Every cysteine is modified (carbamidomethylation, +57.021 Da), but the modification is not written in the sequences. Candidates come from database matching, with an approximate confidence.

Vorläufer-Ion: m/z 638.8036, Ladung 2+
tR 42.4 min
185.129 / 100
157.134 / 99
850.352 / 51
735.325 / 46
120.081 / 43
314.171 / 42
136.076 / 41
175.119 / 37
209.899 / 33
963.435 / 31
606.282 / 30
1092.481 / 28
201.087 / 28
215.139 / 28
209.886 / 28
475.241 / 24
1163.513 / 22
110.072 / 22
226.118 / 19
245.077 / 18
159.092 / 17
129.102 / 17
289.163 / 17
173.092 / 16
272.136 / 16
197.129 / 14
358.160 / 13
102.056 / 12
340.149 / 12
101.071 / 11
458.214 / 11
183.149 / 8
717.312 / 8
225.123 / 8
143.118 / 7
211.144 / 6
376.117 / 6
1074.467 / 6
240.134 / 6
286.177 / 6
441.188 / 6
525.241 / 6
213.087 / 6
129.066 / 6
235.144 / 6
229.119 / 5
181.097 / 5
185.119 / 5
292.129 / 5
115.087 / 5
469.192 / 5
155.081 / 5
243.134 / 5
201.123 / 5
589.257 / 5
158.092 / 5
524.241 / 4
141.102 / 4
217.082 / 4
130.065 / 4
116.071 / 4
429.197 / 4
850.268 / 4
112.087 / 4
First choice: IAELDEMWNR
Certainty: very strong, 99%
Mods: none; Calculated monoisotopic mass: 1275.5918 Da; Precursor mass error: +0.7 ppm; Intensity explained: 70%; Backbone bonds with an ion: 9 of 9; Residues the ladder does not order: none
Ion assignments:
immonium E	102.056
immonium R-NH3	112.087
a2	157.134
y1-NH3	158.092
immonium W	159.092
int AE-CO	173.092
y1	175.119
b2	185.129
int AE	201.087
int LD-CO	201.123
int EL-CO	215.139
int DE-CO	217.082
int EL-H2O	225.123
int LD	229.119
int EL	243.134
int DE	245.077
y2-NH3	272.136
a3	286.177
y2	289.163
b3	314.171
int ELD-H2O	340.149
int ELD	358.160
int DEM	376.117
int AELD	429.197
y3-NH3	458.214
y3	475.241
y4-NH3	589.257
y4	606.282
y5-H2O	717.312
y5	735.325
y6	850.352
y7	963.435
y8-H2O	1074.467
y8	1092.481
y9	1163.513

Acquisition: Material from Macrostomum lignano was analysed. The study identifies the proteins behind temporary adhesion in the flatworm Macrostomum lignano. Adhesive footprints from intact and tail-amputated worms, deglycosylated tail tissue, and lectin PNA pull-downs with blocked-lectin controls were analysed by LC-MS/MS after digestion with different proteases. Sample details: strain: DV1. The proteins had been digested by trypsin. Recorded with HCD fragmentation (instrument: Q Exactive).